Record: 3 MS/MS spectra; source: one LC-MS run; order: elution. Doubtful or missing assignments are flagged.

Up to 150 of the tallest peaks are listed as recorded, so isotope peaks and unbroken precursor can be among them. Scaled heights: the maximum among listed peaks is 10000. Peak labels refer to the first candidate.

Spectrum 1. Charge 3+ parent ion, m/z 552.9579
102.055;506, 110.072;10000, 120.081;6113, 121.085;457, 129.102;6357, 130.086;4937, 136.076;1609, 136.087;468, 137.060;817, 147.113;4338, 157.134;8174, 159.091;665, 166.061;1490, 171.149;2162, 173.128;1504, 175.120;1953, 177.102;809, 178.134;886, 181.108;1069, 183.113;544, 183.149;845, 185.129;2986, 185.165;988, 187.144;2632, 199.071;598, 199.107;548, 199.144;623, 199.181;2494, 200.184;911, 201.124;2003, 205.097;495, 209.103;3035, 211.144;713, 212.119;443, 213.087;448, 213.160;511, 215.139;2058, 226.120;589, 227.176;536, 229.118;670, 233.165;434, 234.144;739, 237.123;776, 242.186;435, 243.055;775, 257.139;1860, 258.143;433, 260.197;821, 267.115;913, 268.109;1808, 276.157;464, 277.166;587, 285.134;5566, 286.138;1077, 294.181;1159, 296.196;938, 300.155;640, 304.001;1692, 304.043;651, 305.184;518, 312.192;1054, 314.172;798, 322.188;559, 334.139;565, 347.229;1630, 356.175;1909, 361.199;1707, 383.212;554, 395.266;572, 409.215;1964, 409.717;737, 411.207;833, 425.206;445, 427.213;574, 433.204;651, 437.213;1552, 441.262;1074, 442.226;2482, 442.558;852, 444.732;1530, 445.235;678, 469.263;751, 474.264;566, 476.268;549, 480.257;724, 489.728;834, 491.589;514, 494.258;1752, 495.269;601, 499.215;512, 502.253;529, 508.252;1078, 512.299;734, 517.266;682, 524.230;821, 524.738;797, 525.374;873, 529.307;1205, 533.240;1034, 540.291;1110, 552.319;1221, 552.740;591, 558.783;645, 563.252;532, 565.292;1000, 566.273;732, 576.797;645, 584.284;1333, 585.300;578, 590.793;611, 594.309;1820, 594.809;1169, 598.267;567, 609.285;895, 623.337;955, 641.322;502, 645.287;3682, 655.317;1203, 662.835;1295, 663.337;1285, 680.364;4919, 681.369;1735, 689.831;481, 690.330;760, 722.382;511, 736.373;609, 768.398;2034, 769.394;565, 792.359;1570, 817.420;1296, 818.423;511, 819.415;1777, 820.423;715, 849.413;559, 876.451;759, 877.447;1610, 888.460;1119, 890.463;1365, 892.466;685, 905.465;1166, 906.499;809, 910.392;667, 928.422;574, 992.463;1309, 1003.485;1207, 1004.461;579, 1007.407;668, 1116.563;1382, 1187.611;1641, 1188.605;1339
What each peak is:
  147.113 y1 +K
  260.197 y2 +L
  347.229 y3 +S
  476.268 y4 +E
  623.337 y5 +F
  680.364 y6 +G
  817.420 y7 +H
  409.215 y7++
  888.460 y8 +A
  444.732 y8++
  1003.485 y9 +N[Deamidated]
  502.253 y9++
  1116.563 y10 +L
  558.783 y10++
  1187.611 y11 +A
  594.309 y11++
  662.835 y12++ +H
  442.226 y12+++
  736.373 y13++ +F
  185.129 b2 +AI
  469.263 b4 +FH
  540.291 b5 +A
  768.398 b7 +LN[Deamidated]
  517.266 b10++ +AHG
  590.793 b11++ +F
  655.317 b12++ +E
  129.102 y1-H2O
  130.086 y1-NH3
  242.186 y2-H2O
  585.300 y11-H2O++
  508.252 b10-H2O++
  689.831 b13-H2O++
  690.330 b13-NH3++
  157.134 a2
  441.262 a4
  512.299 a5
  173.128 internal SL-CO
  177.102 internal GF-CO
  181.108 internal HA-CO
  183.113 internal SL-H2O
  201.124 internal SL
  205.097 internal GF
  209.103 internal HA
  229.118 internal LN[Deamidated]
  257.139 internal FH-CO
  285.134 internal FH
  300.155 internal ALN[Deamidated]
  322.188 internal HAL
  334.139 internal GFE
  356.175 internal FHA
  437.213 internal HALN[Deamidated]
  102.055 imm E
  110.072 imm H
  120.081 imm F
  121.085 imm F isotope
  258.143 internal FH-CO isotope
  286.138 internal FH isotope
  409.717 y7++ isotope
  442.558 y12+++ isotope
  445.235 y8++ isotope
  594.809 y11++ isotope
  663.337 y12++ isotope
  681.369 y6 isotope
  769.394 b7 isotope
  818.423 y7 isotope
  1188.605 y11 isotope
Best candidate: AIFHALN[Deamidated]AHGFESLK with an M+1 precursor, 90%
Organism: Helicobacter cinaedi

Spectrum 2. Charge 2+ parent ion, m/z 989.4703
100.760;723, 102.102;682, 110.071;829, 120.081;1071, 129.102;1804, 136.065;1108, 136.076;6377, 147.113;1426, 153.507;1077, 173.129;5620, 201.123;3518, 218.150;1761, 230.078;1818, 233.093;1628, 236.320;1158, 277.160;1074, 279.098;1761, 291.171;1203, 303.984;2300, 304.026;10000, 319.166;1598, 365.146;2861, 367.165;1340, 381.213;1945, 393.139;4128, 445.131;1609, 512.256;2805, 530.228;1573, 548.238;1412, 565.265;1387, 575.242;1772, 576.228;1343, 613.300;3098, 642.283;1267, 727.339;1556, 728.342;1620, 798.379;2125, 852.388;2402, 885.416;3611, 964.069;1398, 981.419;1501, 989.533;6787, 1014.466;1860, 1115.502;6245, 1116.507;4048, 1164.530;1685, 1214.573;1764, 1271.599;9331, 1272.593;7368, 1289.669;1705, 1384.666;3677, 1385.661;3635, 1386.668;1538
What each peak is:
  147.113 y1 +K
  218.150 y2 +A
  381.213 y3 +Y
  512.256 y4 +M
  613.300 y5 +T
  727.339 y6 +N
  798.379 y7 +A
  885.416 y8 +S
  1014.466 y9 +E
  1115.502 y10 +T
  1214.573 y11 +V
  1271.599 y12 +G
  1384.666 y13 +I
  201.123 b2 +SL
  129.102 y1-H2O
  575.242 b5-H2O
  576.228 b5-NH3
  173.129 a2
  230.078 internal N[Deamidated]N
  233.093 internal TM
  393.139 internal N[Deamidated]NY
  136.076 imm Y
  728.342 y6 isotope
  1116.507 y10 isotope
  1272.593 y12 isotope
  1385.661 y13 isotope
  1386.668 y13 2nd isotope
Best candidate: SLN[Deamidated]NYIGVTESANTMYAK with an M+1 precursor, 60% / SLNN[Deamidated]YIGVTESANTMYAK with an M+1 precursor, 25%
Organism: Helicobacter cinaedi

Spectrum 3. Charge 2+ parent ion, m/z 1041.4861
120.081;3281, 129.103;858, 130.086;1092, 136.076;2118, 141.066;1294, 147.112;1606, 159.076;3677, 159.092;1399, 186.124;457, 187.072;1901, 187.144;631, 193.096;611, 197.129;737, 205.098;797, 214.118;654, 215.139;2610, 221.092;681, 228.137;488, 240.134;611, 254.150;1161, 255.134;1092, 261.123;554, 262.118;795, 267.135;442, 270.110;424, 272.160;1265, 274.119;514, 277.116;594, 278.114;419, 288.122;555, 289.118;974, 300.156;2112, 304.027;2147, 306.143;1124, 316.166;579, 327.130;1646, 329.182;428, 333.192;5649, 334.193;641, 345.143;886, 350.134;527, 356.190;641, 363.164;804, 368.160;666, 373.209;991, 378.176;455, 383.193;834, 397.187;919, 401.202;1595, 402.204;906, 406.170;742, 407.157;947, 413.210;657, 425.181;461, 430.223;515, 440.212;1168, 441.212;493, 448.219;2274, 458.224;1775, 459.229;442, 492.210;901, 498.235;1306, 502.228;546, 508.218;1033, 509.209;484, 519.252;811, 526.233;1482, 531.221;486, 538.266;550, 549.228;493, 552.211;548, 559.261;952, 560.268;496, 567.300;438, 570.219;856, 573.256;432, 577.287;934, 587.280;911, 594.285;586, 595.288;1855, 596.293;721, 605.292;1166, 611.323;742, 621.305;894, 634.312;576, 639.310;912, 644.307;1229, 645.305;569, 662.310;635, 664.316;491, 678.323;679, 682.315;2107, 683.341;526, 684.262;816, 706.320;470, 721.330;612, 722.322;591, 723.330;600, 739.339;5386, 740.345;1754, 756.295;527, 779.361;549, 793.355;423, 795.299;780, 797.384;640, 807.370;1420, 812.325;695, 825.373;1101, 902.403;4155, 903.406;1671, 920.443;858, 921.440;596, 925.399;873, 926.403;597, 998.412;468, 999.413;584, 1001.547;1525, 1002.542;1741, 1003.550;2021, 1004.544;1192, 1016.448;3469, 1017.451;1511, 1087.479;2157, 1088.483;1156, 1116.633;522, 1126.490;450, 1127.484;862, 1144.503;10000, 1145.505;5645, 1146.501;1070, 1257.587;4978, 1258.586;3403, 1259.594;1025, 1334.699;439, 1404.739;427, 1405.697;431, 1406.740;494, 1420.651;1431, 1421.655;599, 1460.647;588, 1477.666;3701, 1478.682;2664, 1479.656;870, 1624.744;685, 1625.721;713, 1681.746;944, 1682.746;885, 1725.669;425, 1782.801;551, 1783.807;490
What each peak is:
  147.112 y1 +K
  333.192 y2 +W
  448.219 y3 +D
  595.288 y4 +F
  682.315 y5 +S
  739.339 y6 +G
  902.403 y7 +Y
  1016.448 y8 +N
  1087.479 y9 +A
  1144.503 y10 +G
  1257.587 y11 +L
  1420.651 y12 +Y
  1477.666 y13 +G
  1624.744 y14 +F
  1681.746 y15 +G
  1782.801 y16 +T
  187.072 b2 +N[Deamidated]A
  300.156 b3 +I
  401.202 b4 +T
  458.224 b5 +G
  605.292 b6 +F
  662.310 b7 +G
  825.373 b8 +Y
  129.103 y1-H2O
  130.086 y1-NH3
  316.166 y2-NH3
  664.316 y5-H2O
  721.330 y6-H2O
  722.322 y6-NH3
  999.413 y8-NH3
  1126.490 y10-H2O
  1127.484 y10-NH3
  1460.647 y13-NH3
  383.193 b4-H2O
  440.212 b5-H2O
  587.280 b6-H2O
  644.307 b7-H2O
  807.370 b8-H2O
  920.443 b9-H2O
  159.076 a2
  272.160 a3
  373.209 a4
  797.384 a8
  187.144 internal IT-CO
  193.096 internal GY-CO
  197.129 internal IT-H2O
  205.098 internal GF
  215.139 internal IT
  221.092 internal GY
  262.118 internal GFG
  278.114 internal NY
  306.143 internal TGF
  350.134 internal SFD
  356.190 internal LGAN
  363.164 internal TGFG
  368.160 internal FGY
  406.170 internal GANY
  407.157 internal GSFD
  425.181 internal GFGY
  120.081 imm F
  136.076 imm Y
  159.092 imm W
  334.193 y2 isotope
  402.204 b4 isotope
  441.212 b5-H2O isotope
  459.229 b5 isotope
  596.293 y4 isotope
  645.305 b7-H2O isotope
  740.345 y6 isotope
  903.406 y7 isotope
  921.440 b9-H2O isotope
  1017.451 y8 isotope
  1088.483 y9 isotope
  1145.505 y10 isotope
  1146.501 y10 2nd isotope
  1258.586 y11 isotope
  1259.594 y11 2nd isotope
  1421.655 y12 isotope
  1478.682 y13 isotope
  1682.746 y15 isotope
  1783.807 y16 isotope
Best candidate: N[Deamidated]AITGFGYLGANYGSFDWK, 99%
Precursor error: +2.2 ppm
Organism: Helicobacter cinaedi

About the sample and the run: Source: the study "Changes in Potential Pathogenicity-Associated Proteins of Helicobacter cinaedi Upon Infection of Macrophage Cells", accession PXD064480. Derived from Helicobacter cinaedi CCUG 18818 = ATCC BAA-847. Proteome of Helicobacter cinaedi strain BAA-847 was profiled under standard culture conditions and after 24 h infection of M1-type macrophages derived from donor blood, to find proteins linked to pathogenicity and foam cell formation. Bacterial cells lysed in SDS/urea, reduced with DTT, alkylated with iodoacetamide, trypsin digested, StageTip desalted; nanoLC on 50 cm C18 column, Q Exactive HF-X DDA top-15 HCD; Mascot and X! Tandem search. Proteins were subjected to digestion with trypsin.